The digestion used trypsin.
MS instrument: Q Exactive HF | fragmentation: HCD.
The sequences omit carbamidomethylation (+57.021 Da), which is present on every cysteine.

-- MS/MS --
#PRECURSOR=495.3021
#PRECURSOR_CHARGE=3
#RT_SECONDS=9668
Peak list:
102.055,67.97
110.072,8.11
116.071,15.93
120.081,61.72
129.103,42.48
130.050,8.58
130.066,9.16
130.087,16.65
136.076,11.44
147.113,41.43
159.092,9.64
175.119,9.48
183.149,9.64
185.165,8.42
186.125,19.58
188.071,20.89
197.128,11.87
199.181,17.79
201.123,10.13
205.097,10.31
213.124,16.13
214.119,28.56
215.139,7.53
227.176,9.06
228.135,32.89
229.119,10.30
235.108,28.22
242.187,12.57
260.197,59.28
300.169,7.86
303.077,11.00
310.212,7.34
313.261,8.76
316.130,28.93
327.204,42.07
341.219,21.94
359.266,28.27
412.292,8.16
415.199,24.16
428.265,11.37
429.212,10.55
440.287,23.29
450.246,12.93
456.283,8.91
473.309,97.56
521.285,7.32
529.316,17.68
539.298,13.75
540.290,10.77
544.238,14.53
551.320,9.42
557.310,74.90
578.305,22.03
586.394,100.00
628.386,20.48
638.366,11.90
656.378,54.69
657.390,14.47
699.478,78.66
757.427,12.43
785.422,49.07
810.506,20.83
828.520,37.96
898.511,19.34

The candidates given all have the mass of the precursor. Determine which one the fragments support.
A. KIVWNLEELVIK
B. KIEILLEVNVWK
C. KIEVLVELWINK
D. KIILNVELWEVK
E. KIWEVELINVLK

E.

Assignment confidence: 99%
Annotated peaks:
* 147.113 = y1
* 260.197 = y2
* 359.266 = y3
* 473.309 = y4
* 586.394 = y5
* 699.478 = y6
* 828.520 = y7
* 242.187 = b2
* 428.265 = b3
* 557.310 = b4
* 656.378 = b5
* 785.422 = b6
* 898.511 = b7
* 129.103 = y1-18
* 130.087 = y1-17
* 456.283 = y4-17
* 810.506 = y7-18
* 539.298 = b4-18
* 638.366 = b5-18
* 529.316 = a4
* 628.386 = a5
* 757.427 = a6
* 186.125 = int(NV-28)
* 199.181 = int(LI-28)
* 201.123 = int(EV-28)
* 214.119 = int(NV)
* 227.176 = int(LI)
* 228.135 = int(IN)
* 229.119 = int(EV)
* 300.169 = int(IW)
* 316.130 = int(WE)
* 327.204 = int(INV)
* 341.219 = int(LIN)
* 415.199 = int(WEV)
* 429.212 = int(IWE)
* 440.287 = int(LINV)
* 544.238 = int(WEVE)
* 102.055 = immonium E
* 159.092 = immonium W